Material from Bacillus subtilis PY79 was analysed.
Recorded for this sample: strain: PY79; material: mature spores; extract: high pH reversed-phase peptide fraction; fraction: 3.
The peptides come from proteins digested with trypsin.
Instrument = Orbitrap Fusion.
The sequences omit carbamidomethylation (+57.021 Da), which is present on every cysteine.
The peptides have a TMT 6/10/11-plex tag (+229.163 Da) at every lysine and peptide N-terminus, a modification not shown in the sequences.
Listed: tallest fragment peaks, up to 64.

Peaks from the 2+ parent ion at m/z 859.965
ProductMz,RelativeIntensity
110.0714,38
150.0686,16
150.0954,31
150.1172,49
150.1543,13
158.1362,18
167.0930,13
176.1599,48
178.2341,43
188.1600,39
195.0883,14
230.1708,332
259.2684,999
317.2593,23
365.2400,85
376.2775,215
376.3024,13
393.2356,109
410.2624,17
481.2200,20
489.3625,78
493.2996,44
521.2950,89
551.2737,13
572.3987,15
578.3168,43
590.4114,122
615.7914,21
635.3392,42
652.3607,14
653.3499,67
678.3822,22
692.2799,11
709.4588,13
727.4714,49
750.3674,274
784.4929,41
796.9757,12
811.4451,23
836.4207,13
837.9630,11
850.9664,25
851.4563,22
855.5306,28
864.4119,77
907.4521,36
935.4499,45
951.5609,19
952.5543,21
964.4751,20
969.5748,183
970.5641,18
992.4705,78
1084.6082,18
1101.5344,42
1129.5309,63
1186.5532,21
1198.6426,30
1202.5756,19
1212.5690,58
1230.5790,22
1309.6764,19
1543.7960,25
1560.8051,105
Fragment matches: 376.28 is y1, 489.36 is y2, 590.41 is y3, 727.47 is y4, 784.49 is y5, 855.53 is y6, 969.57 is y7, 1084.61 is y8, 1198.64 is y10, 393.24 is b1, 521.30 is b2, 578.32 is b3, 635.34 is b4, 750.37 is b5, 864.41 is b6, 935.45 is b7, 992.47 is b8, 1129.53 is b9, 1230.58 is b10, 615.79 is b10^2+, 572.40 is y3-H2O, 709.46 is y4-H2O, 951.56 is y7-H2O, 952.55 is y7-NH3, 1309.68 is y11-NH3, 1212.57 is b10-H2O, 365.24 is a1, 493.30 is a2, 836.42 is a6, 907.45 is a7, 964.48 is a8, 1101.53 is a9, 1202.58 is a10, 850.97 is p-H2O^2+, 851.46 is p-NH3^2+, 167.09 is internal GH-CO, 195.09 is internal GH, 110.07 is immonium H, 230.17 is intact tag
Peptide: YQGGN(deam)NAGHTIK
ID confidence: 0.99
Elemental formula: C69[13C]8H121N19[15N]2O23
Monoisotopic mass: 1717.9153 Da
Matched intensity: 60%
Precursor neutral mass: 1717.915 Da
Residues the ladder does not order: none